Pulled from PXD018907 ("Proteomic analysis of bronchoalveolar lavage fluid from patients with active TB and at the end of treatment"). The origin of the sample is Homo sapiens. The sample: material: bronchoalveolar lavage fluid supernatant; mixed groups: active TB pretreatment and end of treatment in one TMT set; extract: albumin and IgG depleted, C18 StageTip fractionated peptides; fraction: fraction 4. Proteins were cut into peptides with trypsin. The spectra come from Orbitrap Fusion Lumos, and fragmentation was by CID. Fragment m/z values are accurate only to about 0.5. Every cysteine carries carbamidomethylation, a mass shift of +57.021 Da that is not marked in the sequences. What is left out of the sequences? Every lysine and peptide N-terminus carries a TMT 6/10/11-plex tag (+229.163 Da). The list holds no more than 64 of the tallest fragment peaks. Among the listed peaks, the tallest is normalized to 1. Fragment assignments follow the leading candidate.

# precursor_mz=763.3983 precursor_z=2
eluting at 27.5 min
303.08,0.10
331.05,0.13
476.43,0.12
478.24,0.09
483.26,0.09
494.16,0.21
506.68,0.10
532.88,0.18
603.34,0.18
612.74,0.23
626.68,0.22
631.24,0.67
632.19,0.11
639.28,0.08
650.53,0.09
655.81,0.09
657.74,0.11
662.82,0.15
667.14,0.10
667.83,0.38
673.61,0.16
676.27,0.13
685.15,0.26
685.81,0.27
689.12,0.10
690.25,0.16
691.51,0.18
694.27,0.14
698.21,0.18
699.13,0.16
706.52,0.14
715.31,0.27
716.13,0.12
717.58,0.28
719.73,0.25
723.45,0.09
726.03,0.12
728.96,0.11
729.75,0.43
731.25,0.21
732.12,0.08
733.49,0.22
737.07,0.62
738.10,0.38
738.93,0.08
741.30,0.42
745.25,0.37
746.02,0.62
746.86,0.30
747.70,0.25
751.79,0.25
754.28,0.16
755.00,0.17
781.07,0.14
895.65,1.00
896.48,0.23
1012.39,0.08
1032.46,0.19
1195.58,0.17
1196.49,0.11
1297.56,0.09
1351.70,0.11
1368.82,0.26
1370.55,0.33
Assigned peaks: 741.30 = y6+, 895.65 = y8+, 1032.46 = y9+, 1195.58 = y10+, 331.05 = b1+, 494.16 = b2+, 631.24 = b3+, 1351.70 = b10+, 303.08 = a1+, 603.34 = a3+, 754.28 = parent-H2O++, 632.19 = b3+ isotope, 896.48 = y8+ isotope, 1196.49 = y10+ isotope
Peptide: TYHPGAVHCVR (prob. 99%)
Modified residues: only the fixed ones
Chemical formula: C64[13C]4H105N20[15N]O17S
Theoretical neutral mass: 1524.7823 Da
Precursor error: -0.1 ppm
Source protein: Sushi domain-containing protein 2 (SUSD2, Q9UGT4)
Residues: 342-352
Protein's organism: Homo sapiens
Measured neutral mass: 1524.782 Da
Cleavage: one end was not made by the enzyme
Residues the ladder does not order: P4-G5, A6-V10